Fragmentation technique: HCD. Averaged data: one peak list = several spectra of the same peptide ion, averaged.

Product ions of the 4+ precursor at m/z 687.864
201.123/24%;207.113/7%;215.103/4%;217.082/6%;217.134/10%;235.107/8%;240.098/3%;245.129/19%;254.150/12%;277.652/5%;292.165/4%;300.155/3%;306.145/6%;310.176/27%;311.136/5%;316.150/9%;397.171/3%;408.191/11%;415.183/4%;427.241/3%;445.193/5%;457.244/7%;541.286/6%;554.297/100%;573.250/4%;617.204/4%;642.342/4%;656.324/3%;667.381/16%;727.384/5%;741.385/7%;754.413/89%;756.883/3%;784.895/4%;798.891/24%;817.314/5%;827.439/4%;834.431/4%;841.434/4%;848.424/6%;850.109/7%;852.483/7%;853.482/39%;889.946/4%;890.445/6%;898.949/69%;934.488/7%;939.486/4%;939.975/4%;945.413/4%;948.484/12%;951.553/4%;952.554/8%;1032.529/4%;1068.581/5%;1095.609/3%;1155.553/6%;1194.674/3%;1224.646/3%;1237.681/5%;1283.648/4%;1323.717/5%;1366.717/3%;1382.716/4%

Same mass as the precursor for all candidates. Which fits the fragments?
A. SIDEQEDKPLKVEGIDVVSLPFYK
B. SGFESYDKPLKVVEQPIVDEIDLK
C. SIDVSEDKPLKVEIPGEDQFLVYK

Select A (SIDEQEDKPLKVEGIDVVSLPFYK). The number of matched b and y ions is 25 for A, 0 for B and 4 for C.

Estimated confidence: 0.99
What each peak is:
- b2, 201.123
- int(DV), 215.103
- int(PF-CO), 217.134
- int(PF), 245.129
- y4^2, 277.652
- y2-H2O, 292.165
- int(EGI), 300.155
- y2, 310.176
- int(FY), 311.136
- b3, 316.150
- int(PFY), 408.191
- int(EGID), 415.183
- y7^2, 427.241
- b4, 445.193
- y3, 457.244
- y4, 554.297
- b5, 573.250
- y5, 667.381
- y6, 754.413
- b14^2, 784.895
- b7, 817.314
- b15^2, 841.434
- y22^3, 850.109
- y7, 853.482
- b16-H2O^2, 889.946
- b16-H2O^2 isotope, 890.445
- b16^2, 898.949
- b17-H2O^2, 939.486
- b17-NH3^2, 939.975
- b8, 945.413
- b17^2, 948.484
- y8, 952.554
- b19-H2O^2, 1032.529
- b10, 1155.553
- y11, 1237.681
- b11, 1283.648
- y12, 1366.717
- b12, 1382.716